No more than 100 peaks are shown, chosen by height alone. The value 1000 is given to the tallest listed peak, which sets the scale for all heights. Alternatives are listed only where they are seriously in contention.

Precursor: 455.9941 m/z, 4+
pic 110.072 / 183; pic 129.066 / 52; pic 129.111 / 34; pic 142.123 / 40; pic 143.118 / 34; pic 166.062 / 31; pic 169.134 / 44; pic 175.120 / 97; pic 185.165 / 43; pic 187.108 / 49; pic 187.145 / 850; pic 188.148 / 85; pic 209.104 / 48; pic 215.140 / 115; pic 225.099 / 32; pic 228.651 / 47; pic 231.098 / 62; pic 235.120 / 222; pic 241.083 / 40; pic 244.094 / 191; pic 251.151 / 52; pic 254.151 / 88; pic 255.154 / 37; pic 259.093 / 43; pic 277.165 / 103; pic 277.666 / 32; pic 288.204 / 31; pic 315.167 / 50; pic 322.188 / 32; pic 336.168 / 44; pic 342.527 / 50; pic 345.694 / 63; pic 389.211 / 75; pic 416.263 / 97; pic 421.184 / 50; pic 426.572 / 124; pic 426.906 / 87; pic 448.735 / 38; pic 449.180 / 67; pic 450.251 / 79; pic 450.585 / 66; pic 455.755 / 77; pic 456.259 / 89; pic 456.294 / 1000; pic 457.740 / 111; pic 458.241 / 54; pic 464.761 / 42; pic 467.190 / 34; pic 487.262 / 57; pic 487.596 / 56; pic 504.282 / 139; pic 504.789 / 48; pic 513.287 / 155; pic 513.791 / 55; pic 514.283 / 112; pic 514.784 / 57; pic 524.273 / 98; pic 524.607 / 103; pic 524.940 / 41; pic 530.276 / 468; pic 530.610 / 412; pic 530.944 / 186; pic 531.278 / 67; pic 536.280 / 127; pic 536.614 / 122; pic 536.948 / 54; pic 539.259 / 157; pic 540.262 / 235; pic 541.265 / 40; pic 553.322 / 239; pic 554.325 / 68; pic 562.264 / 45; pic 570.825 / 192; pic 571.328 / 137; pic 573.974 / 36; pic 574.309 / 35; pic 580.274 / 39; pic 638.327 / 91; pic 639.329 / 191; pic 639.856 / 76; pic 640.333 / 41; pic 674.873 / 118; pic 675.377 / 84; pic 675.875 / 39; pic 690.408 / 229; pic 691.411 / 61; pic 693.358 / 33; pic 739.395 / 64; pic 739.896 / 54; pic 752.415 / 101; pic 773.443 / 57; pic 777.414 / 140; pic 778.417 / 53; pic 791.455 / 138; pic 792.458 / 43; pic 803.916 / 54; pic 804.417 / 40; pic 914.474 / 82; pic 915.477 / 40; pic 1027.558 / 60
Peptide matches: {"TIEEAHLLHSHHQLR": 0.99}
Mods: none
Calculated monoisotopic mass: 1819.9442 Da
Precursor mass error: +1.7 ppm
Bonds covered: 14 of 14
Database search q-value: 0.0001
Source protein: Acyl-homoserine-lactone synthase (traIa, Q2K2R5)
Location: 11-25
Species: Rhizobium etli
Labelled peaks: 187.145 is a2; 553.322 is y4; 570.825 is y9^2; 110.072 is immonium H; 777.414 is y6; 571.328 is y9^2 13C; 536.280 is y13^3; 426.572 is y10^3; 536.614 is y13^3 13C; 674.873 is y11^2; 215.140 is b2; 514.283 is y8^2; 457.740 is y7^2; 277.165 is y4^2; 416.263 is y3; 175.120 is y1; 426.906 is y10^3 13C; 188.148 is a2 13C; 675.377 is y11^2 13C; 914.474 is y7; 450.251 is y11^3; 389.211 is y6^2; 554.325 is y4 13C; 450.585 is y11^3 13C; 739.395 is y12^2; 345.694 is y5^2; 231.098 is int(EE-CO); 1027.558 is y8; 514.784 is y8^2 13C; 536.948 is y13^3 13C2; 803.916 is y13^2; 458.241 is y7^2 13C; 739.896 is y12^2 13C; 778.417 is y6 13C; 251.151 is int(HL); 209.104 is int(AH); 259.093 is int(EE); 241.083 is int(EE-H2O); 804.417 is y13^2 13C; 915.477 is y7 13C; 675.875 is y11^2 13C2; 448.735 is y7-H2O^2; 573.974 is y14^3; 574.309 is y14^3 13C; 467.190 is int(EEAH); 277.666 is y4^2 13C; 322.188 is int(AHL); 225.099 is int(HS); 288.204 is y2

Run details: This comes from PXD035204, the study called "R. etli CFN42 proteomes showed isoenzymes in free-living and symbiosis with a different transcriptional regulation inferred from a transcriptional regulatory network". The biological source of the sample is Rhizobium etli CFN 42. Peptides were produced with trypsin as the protease. Fragmentation was carried out by HCD, with LTQ as the instrument.